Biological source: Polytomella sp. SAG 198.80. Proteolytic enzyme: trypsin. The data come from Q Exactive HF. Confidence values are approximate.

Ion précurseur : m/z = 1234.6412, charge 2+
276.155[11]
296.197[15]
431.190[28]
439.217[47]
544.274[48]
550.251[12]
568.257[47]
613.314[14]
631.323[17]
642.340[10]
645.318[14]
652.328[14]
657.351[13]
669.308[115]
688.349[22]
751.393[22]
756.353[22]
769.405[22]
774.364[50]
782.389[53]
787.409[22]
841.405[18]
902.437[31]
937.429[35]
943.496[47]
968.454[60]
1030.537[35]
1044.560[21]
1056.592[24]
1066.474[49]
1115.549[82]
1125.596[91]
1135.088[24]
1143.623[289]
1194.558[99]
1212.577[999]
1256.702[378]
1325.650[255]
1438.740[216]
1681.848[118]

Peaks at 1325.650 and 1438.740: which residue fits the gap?
The step is 113.090; leucine or isoleucine (L/I) has residue mass 113.084 and matches it.

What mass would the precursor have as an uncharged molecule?
Taking the proton mass 1.00728 off the m/z and then multiplying by 2 gives 2467.268 Da.

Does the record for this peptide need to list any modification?
No modifications to list.

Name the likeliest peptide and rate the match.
{"VTLSTEGVDKIIPFGEITEYEK": "99%"}

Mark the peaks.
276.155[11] [y2]
296.197[15] [b3-H2O]
431.190[28] [int PFGE]
439.217[47] [y3]
544.274[48] [int PFGEI]
550.251[12] [y4-H2O]
568.257[47] [y4]
613.314[14] [b6-H2O]
631.323[17] [b6]
642.340[10] [?]
645.318[14] [int PFGEIT]
652.328[14] [?]
657.351[13] [?]
669.308[115] [y5]
688.349[22] [b7]
751.393[22] [?]
756.353[22] [?]
769.405[22] [b8-H2O]
774.364[50] [?]
782.389[53] [y6]
787.409[22] [b8]
841.405[18] [?]
902.437[31] [b9]
937.429[35] [?]
943.496[47] [?]
968.454[60] [y8]
1030.537[35] [b10]
1044.560[21] [?]
1056.592[24] [?]
1066.474[49] [?]
1115.549[82] [?]
1125.596[91] [b11-H2O]
1135.088[24] [?]
1143.623[289] [b11]
1194.558[99] [y10-H2O]
1212.577[999] [y10]
1256.702[378] [b12]
1325.650[255] [y11]
1438.740[216] [y12]
1681.848[118] [y14]

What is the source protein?
Malate dehydrogenase (PPAR00522_LOCUS17819, A0A6U0Y689, Polytomella parva), residues 290 to 311.